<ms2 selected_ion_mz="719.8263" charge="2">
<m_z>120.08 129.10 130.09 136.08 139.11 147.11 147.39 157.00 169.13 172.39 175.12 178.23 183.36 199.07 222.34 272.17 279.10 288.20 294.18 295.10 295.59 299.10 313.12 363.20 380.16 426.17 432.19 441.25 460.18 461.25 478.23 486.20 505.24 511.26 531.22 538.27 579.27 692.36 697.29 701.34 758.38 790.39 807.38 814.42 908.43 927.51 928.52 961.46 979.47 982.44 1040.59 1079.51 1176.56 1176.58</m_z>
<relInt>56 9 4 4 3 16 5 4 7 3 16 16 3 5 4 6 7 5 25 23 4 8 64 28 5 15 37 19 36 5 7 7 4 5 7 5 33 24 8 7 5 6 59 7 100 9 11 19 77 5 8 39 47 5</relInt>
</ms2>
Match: [Gln->pyro-Glu]-QSNFATDLTDTSR (very high)
Modified residues: cyclisation to pyroglutamate on the N-terminus | Molecular formula: C59H91N17O25 | Calculated mass: 1437.6372 Da | Bond coverage: 10 of 12 | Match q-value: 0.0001 | Measured neutral mass: 1437.638 Da
Peak labels:
| m/z | ion |
|---|---|
| 120.08 | F immonium |
| 175.12 | y1 |
| 199.07 | b2 |
| 295.10 | b3-H2O |
| 313.12 | b3 |
| 363.20 | y3 |
| 432.19 | a4 |
| 460.18 | b4 |
| 478.23 | y4 |
| 531.22 | b5 |
| 579.27 | y5 |
| 692.36 | y6 |
| 807.38 | y7 |
| 908.43 | y8 |
| 961.46 | y9-H2O |
| 979.47 | y9 |

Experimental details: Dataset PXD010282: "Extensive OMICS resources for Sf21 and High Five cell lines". Species in the dataset: Spodoptera frugiperda and Trichoplusia ni. The sample: strain: High Five; material: cells; extract: tryptic peptides, high pH reversed-phase prefractionated; method: MaxQuant Andromeda peak list, HCD FTMS. Enzyme used for proteolysis: trypsin. Charge deconvolution was applied to those fragments whose charge was readable.